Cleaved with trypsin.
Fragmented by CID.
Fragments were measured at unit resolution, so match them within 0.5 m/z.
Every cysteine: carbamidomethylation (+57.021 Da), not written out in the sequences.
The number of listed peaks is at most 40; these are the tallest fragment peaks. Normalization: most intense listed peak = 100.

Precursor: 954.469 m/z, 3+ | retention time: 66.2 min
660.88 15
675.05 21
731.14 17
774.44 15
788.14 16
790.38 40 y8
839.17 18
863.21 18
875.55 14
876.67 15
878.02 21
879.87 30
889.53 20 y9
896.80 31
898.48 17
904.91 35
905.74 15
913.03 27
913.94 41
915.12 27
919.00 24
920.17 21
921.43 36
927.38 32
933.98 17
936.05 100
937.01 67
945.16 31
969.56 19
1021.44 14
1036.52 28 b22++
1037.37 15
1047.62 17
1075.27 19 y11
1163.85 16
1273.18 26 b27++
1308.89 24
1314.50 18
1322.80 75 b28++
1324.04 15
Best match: AVLINAGQANAATGDAGYQDAVDSAEAVAK
Probability: 60%
Observed mass: 2860.385 Da